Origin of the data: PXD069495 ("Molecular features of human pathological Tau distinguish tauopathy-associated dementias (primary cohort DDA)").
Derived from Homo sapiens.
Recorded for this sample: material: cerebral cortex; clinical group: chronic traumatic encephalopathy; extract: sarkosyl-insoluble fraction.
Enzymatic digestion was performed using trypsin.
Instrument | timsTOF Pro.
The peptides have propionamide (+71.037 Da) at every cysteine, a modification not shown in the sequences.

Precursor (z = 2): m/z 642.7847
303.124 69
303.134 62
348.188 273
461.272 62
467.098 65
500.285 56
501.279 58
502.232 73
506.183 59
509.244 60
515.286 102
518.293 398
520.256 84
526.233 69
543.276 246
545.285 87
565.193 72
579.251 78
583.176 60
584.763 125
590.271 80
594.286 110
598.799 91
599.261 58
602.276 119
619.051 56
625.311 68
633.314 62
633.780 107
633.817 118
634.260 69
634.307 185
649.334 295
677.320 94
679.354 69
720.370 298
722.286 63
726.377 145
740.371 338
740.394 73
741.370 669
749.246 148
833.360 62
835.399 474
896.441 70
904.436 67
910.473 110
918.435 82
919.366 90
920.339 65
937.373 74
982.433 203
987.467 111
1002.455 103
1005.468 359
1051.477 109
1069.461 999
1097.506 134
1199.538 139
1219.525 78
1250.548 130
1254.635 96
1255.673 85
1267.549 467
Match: SQSM(+15.99)DAMGLSNK
Match confidence: 99%
PTMs: oxidation on M4
Formula: C49H85N15O21S2
Precursor error: +4.9 ppm
Matched intensity: 43%
Backbone bonds with an ion: 9 of 11
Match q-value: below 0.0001
Protein: Rap1 GTPase-activating protein 1 (RAP1GAP, P47736)
Organism: Homo sapiens
Order not fixed by the main ion series: S10-K12
Assignments: 348.19 -> y3 +SNK | 461.27 -> y4 +L | 518.29 -> y5 +G | 649.33 -> y6 +M | 720.37 -> y7 +A | 835.40 -> y8 +D | 982.43 -> y9 +M(+15.99) | 1069.46 -> y10 +S | 599.26 -> y11++ +Q | 303.13 -> b3 +SQS | 565.19 -> b5 +M(+15.99)D | 937.37 -> b9 | 500.29 -> y5-H2O | 918.44 -> y9-CH4SO | 1005.47 -> y10-CH4SO | 526.23 -> y10-H2O++ | 919.37 -> b9-H2O | 920.34 -> b9-NH3 | 633.78 -> prec-H2O++